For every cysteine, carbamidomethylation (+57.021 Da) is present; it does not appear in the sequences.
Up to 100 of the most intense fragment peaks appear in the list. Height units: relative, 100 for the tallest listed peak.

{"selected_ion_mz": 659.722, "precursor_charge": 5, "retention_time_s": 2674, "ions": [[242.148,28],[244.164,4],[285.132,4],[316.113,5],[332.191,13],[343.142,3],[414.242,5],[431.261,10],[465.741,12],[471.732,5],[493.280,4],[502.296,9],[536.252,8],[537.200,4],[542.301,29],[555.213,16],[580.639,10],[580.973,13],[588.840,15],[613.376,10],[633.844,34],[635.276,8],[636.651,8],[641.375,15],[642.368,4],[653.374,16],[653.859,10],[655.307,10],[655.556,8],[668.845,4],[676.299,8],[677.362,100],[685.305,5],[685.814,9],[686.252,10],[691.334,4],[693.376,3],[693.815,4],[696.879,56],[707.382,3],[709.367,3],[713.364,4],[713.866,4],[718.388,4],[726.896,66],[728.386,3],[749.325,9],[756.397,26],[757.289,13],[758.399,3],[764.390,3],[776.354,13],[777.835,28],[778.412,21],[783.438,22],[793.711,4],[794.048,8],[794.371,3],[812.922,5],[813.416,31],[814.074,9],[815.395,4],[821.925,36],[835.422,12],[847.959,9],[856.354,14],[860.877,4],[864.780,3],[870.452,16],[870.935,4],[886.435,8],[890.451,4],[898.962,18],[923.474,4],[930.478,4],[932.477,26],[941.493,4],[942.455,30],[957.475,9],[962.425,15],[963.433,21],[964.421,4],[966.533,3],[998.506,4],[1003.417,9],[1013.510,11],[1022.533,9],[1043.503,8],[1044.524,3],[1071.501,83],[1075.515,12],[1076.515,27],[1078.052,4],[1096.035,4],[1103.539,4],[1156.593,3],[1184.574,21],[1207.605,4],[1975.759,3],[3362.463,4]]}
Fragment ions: y(10) 2+ (588.840), y(12) 2+ (696.879), y(13) 2+ (778.412), y(14) 2+ (821.925), y(15) 2+ (870.452), y(15) 3+ (580.639), y(16) 2+ (898.962), y(18) 2+ (1013.510), y(20) 3+ (764.390), y(21) 3+ (813.416), b(6) (555.213), b(7) (686.252), b(8) (757.289), b(9) (856.354), b(10) (1003.417), b(13) 2+ (685.305), b(14) 2+ (749.325), b(15) 2+ (777.835), y(14)-H2O 2+ (812.922), y(16)-NH3 2+ (890.451), b(6)-H2O (537.200), b(13)-H2O 2+ (676.299), b(17)-H2O 2+ (860.877), VAA internal (242.148), y(15) 3+ iso1 (580.973)
Candidate peptides:
1. HGESGSMAVFHQTQGPSYSESKRLEFVAAR with an M+1 precursor	90%
PTMs: none; Chemical formula: C142H217N43O46S; Matched intensity: 30%; Bonds covered: 13 of 29; From protein: Poliovirus receptor (PVR, P15151); Observed mass: 3293.574 Da (M+1 peak)
Probable co-eluting peptide: RGSIQVDGEELVSGRSPGPNVAVNAK/4 at m/z 659.85, with y(3) (332.191), b(4) (414.242), y(4) (431.261), y(5) (502.296), b(5) (542.301), b(7) (756.397), b(9) (942.455), y(10) (966.533), b(10) (1071.501)

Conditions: The origin of the sample is Homo sapiens. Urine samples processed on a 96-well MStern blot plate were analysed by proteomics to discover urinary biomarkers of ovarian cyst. Experimental condition: material: urine; method: MStern blot, Q Exactive, 75 min gradient, DDA. Proteolysis was carried out with trypsin. These are HCD spectra.